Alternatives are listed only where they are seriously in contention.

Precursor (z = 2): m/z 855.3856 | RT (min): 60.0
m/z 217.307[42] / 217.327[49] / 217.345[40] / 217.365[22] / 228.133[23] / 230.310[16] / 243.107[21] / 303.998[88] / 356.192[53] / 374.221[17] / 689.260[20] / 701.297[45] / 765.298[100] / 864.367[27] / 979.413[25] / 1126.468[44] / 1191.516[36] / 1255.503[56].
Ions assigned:
b2	228.13
internal-NQ	243.11
b3	356.19
y6-CH4SO	701.30
y6	765.30
y7	864.37
y9	1126.47
y10	1255.50
Sequence: LNQVEFDVPM[Oxidation]C[Carbamidomethyl]EGR (confidence 99%)
Modified residues: oxidation on M10 and carbamidomethylation on C11 | Molecular formula: C71H112N20O25S2 | Monoisotopic mass: 1708.7549 Da | Bond coverage: 6 of 13 | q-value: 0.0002 | Taxon: Danio rerio | Observed mass: 1708.757 Da

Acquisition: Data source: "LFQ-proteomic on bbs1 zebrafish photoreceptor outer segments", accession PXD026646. The sample was taken from Danio rerio. The sample: material: photoreceptor outer segments (retina); genotype: bbs1 knockout; time: adult, 5 months; extract: sucrose gradient enriched outer segments. Peptides were generated by digestion with trypsin. Fragmentation: HCD; instrument: Q Exactive HF.